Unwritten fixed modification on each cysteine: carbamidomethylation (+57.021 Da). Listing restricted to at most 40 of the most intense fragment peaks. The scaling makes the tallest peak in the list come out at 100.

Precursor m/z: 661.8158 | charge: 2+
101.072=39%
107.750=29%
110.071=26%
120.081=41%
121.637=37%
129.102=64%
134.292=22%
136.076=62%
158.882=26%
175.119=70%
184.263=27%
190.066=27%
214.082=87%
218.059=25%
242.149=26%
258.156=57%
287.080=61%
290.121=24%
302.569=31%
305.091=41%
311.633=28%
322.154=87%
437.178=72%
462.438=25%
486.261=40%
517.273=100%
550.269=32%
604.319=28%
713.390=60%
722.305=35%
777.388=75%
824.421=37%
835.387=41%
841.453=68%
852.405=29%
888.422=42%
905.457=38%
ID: GCSLQNLIDM(+15.99)R - 99%
Theoretical neutral mass: 1321.6119 Da
Precursor error: +3.9 ppm
Bonds covered: 8 of 10
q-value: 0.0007
Species: Aspergillus brasiliensis
Measured neutral mass: 1321.617 Da
Order not shown by the fragments: G1-C2, N6-L7
Annotation:
101.072=39% imm(Q)
107.750=29% none
110.071=26% none
120.081=41% none
121.637=37% none
129.102=64% none
134.292=22% none
136.076=62% none
158.882=26% none
175.119=70% y1
184.263=27% none
190.066=27% a2
214.082=87% none
218.059=25% b2
242.149=26% none
258.156=57% y2-CH4SO
287.080=61% b3-H2O
290.121=24% none
302.569=31% none
305.091=41% b3
311.633=28% none
322.154=87% y2
437.178=72% y3
462.438=25% none
486.261=40% none
517.273=100% none
550.269=32% y4
604.319=28% none
713.390=60% y6-CH4SO
722.305=35% none
777.388=75% y6
824.421=37% none
835.387=41% none
841.453=68% y7-CH4SO
852.405=29% none
888.422=42% y7-NH3
905.457=38% y7

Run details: The biological source of the sample is Aspergillus brasiliensis CBS 101740. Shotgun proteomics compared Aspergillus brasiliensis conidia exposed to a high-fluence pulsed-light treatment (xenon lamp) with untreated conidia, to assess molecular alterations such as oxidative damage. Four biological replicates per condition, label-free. Sample details: strain: CBS 101740; material: conidia; treatment: untreated control; dose: 0 J/cm2. The protein sample was treated with trypsin for digestion. The peptides were measured on Q Exactive HF.